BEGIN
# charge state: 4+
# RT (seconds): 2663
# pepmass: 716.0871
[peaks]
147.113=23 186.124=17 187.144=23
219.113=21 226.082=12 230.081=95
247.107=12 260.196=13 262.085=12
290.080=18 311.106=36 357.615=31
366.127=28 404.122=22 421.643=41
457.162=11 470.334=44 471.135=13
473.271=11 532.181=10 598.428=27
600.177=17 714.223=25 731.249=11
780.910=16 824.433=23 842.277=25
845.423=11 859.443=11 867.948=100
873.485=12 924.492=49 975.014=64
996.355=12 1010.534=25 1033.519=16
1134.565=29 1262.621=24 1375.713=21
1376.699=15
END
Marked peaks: 147.113 [y1]; 187.144 [y3^2]; 247.107 [b2-CH4SO]; 260.196 [y2]; 262.085 [int TC(+57.02)]; 290.080 [int C(+57.02)E]; 311.106 [b2]; 404.122 [int C(+57.02)EN]; 470.334 [y4]; 471.135 [b3]; 473.271 [int ISSK(+57.02)]; 532.181 [int C(+57.02)ENQ]; 598.428 [y5]; 600.177 [b4]; 714.223 [b5]; 780.910 [y12^2]; 824.433 [y13^2]; 842.277 [b6]; 859.443 [y14-NH3^2]; 867.948 [y14^2]; 873.485 [y7]; 924.492 [y15^2]; 975.014 [y16^2]; 996.355 [b8-H2O]; 1010.534 [y17^2]; 1033.519 [y8]; 1134.565 [y9]; 1262.621 [y10]; 1375.713 [y11]
Potential peptides:
#1 YM(+15.99)C(+57.02)ENQATISSK(+57.02)LQTC(+57.02)C(+57.02)DKPLLK, strong
Modified residues: oxidation on M2, carbamidomethylation on C3, carbamidomethylation on K12, carbamidomethylation on C16 and carbamidomethylation on C17 | Molecular formula: C118H197N33O41S4 | Calculated mass: 2860.3228 Da | Precursor mass error: -1.2 ppm | Intensity explained: 71% | Cleavages seen: 20 of 22 | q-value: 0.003 | From protein: Albumin (Alb, P07724) | Residues: 287-309 | Organism: Mus musculus | Observed mass: 2860.319 Da | Residues whose order the peaks leave open: Y1-M2, C17-D18

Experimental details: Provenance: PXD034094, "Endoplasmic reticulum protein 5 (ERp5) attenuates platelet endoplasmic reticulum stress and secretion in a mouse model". Organism of origin: Mus musculus. The study asks how loss of the intracellular protein disulphide isomerase ERp5 (Pdia6) affects platelet ER stress and secretion, using mice with a platelet-specific ERp5 knockout (Pf4Cre+/ERp5fl/fl) and wild-type controls. Platelet lysates and thrombin-activated releasates were profiled by label-free proteomics. The sample: genotype: wild type; material: platelet releasate; treatment: thrombin 0.5 U/ml; time: 5 min; sex: male. The peptides come from proteins digested with trypsin. Run on Q Exactive HF, fragmented with HCD.